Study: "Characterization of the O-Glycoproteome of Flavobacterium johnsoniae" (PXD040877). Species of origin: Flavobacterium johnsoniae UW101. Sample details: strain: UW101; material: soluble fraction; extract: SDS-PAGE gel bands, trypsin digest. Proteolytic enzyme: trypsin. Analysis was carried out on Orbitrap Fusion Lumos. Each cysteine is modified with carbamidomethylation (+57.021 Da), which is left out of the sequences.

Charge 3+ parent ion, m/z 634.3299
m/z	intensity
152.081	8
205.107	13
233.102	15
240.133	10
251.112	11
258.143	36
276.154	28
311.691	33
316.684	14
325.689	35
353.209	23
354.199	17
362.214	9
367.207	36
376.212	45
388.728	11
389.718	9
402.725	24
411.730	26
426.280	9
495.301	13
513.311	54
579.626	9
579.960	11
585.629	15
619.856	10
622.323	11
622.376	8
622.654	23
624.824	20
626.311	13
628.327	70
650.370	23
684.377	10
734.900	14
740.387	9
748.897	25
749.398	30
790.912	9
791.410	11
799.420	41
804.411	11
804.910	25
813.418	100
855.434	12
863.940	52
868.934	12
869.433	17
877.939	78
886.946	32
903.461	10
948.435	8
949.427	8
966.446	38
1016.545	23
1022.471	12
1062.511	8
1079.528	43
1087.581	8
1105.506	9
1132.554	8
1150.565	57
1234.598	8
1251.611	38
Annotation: 276.15 = y2+ +EK | 966.45 = y7+ | 1079.53 = y8+ +I | 1150.57 = y9+ +A | 1251.61 = y10+ +T | 626.31 = y10++ | 426.28 = b4+ | 513.31 = b5+ +S | 650.37 = b6+ +H | 325.69 = b6++ | 376.21 = b7++ +T | 411.73 = b8++ +A | 619.86 = b11++ +IFR | 684.38 = b12++ +E | 748.90 = b13++ +E | 813.42 = b14++ +E | 877.94 = b15++ +E | 258.14 = y2-H2O+ | 948.44 = y7-H2O+ | 949.43 = y7-NH3+ | 1062.51 = y8-NH3+ | 1132.55 = y9-H2O+ | 1234.60 = y10-NH3+ | 863.94 = y15-H2O++ | 495.30 = b5-H2O+ | 316.68 = b6-H2O++ | 367.21 = b7-H2O++ | 402.73 = b8-H2O++ | 740.39 = b13-NH3++ | 804.41 = b14-H2O++ | 804.91 = b14-NH3++ | 868.93 = b15-H2O++ | 869.43 = b15-NH3++ | 622.38 = a6+ | 628.33 = prec-H2O+++ | 749.40 = b13++ M+1
Peptide: RVVASHTAIFREEEEK (high)
PTMs: none | Elemental formula: C82H133N25O27 | Calculated mass: 1899.9803 Da | Bonds covered: 11 of 15 | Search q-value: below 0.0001 | Source protein: 30S ribosomal protein S1 (rpsA, A5FG81) | Location: 535-550 | Measured neutral mass: 1899.968 Da